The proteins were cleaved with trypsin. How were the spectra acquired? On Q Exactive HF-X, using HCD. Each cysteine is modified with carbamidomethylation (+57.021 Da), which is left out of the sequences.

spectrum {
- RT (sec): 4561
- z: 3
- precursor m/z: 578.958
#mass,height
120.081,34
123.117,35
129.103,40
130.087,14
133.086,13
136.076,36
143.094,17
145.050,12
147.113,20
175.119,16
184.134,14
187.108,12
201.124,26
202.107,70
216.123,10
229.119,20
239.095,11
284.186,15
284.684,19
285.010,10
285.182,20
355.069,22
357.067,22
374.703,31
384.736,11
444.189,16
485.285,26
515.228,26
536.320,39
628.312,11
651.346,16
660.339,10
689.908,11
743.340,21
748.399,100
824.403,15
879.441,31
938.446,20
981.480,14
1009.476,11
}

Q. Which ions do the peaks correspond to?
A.
| m/z | ion |
|---|---|
| 175.119 | y_1 +R |
| 536.320 | y_4 +VYV |
| 651.346 | y_5 +D |
| 748.399 | y_6 +P |
| 374.703 | y_6^2 |
| 879.441 | y_7 +M |
| 229.119 | b_2 +VE |
| 743.340 | b_7 |
| 201.124 | a_2 |
| 444.189 | int PSMQ |
| 515.228 | int PSMQA |
| 628.312 | int PSMQAI |
| 136.076 | Y immonium |

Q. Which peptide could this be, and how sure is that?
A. VEPSMQAIMPDVYVR
Reliability: 99%

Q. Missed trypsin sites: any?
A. No.

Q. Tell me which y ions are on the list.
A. y1, y4, y5, y6 and y7.

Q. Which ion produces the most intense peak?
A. m/z 748.399 is identified as y_6, representing the last 6 residues (PDVYVR), charge 1+.